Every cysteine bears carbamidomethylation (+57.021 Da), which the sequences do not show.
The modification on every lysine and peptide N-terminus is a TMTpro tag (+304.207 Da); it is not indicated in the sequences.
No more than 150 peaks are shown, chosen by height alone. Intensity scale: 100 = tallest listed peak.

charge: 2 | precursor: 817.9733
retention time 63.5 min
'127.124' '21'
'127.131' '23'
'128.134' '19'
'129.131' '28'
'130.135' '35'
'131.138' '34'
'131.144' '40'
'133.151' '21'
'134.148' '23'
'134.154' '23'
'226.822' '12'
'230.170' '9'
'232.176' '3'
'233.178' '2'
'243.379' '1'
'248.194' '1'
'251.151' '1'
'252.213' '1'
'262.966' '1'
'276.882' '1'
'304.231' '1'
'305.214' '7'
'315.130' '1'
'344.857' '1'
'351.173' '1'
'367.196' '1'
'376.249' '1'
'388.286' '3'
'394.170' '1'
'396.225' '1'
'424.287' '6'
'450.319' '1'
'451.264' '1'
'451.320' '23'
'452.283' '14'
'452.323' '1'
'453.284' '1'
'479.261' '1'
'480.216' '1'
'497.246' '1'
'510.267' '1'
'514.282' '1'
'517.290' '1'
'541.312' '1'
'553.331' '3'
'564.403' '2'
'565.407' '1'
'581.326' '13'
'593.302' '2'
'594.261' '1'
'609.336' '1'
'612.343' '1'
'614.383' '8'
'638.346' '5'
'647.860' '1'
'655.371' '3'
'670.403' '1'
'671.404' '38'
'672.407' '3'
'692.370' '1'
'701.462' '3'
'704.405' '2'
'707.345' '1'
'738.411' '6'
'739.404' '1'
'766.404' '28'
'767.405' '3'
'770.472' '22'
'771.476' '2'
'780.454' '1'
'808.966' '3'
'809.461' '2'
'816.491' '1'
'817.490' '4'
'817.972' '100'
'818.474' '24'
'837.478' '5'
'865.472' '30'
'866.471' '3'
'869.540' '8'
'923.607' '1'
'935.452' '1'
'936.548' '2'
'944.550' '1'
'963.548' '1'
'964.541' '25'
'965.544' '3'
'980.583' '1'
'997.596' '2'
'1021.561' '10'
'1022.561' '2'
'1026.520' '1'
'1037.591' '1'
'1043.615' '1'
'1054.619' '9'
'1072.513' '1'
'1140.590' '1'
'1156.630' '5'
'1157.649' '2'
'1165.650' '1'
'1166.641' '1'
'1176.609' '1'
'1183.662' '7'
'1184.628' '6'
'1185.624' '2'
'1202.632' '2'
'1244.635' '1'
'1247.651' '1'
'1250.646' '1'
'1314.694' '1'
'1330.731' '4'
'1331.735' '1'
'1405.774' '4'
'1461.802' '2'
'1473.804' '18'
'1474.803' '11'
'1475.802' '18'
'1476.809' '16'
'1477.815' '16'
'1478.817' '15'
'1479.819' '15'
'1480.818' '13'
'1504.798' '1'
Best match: FEGQVVGYK
ID confidence: very high, 99%
Also possible: none found
PTMs: only the fixed ones | Molecular formula: C64[13C]14H121N13[15N]4O20 | Monoisotopic mass: 1633.9325 Da | Mass error: -0.3 ppm | Source protein: Pilus assembly protein PilO (pilO, Q6MPI8) | Protein positions: 174-182 | Observed mass: 1633.932 Da | Order not shown by the fragments: none
Interpreted peaks: 451.320 (y1) | 614.383 (y2) | 671.404 (y3) | 770.472 (y4) | 869.540 (y5) | 997.596 (y6) | 1054.619 (y7) | 1183.662 (y8) | 452.283 (b1) | 581.326 (b2) | 638.346 (b3) | 766.404 (b4) | 865.472 (b5) | 964.541 (b6) | 1021.561 (b7) | 1184.628 (b8) | 1037.591 (y7-NH3) | 1165.650 (y8-H2O) | 424.287 (a1) | 553.331 (a2) | 738.411 (a4) | 837.478 (a5) | 936.548 (a6) | 1156.630 (a8) | 808.966 (precursor-H2O++) | 817.972 (precursor++) | 315.130 (int(EGQ)) | 305.214 (whole tag) | 127.124 (reporter ion) | 127.131 (reporter ion) | 128.134 (reporter ion) | 129.131 (reporter ion) | 130.135 (reporter ion) | 131.138 (reporter ion) | 131.144 (reporter ion) | 133.151 (reporter ion) | 134.148 (reporter ion) | 134.154 (reporter ion) | 452.323 (y1 13C) | 453.284 (b1 13C) | 672.407 (y3 13C) | 767.405 (b4 13C) | 771.476 (y4 13C) | 809.461 (precursor-H2O++ 13C) | 818.474 (precursor++ 13C) | 866.471 (b5 13C) | 965.544 (b6 13C) | 1022.561 (b7 13C) | 1185.624 (b8 13C)

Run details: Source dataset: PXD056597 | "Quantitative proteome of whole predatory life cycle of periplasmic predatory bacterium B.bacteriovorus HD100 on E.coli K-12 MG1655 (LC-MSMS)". The sample was taken from Bdellovibrio bacteriovorus HD100. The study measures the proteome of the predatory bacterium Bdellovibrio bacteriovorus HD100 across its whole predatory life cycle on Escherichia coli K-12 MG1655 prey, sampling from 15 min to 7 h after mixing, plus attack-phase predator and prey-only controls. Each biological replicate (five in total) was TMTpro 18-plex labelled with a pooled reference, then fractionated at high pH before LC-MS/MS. The sample: strain: HD100 and K-12 MG1655; material: cell pellet; genotype: wild type; medium: Ca/HEPES buffer. Proteolytic enzyme: trypsin. Source instrument: Orbitrap Fusion Lumos.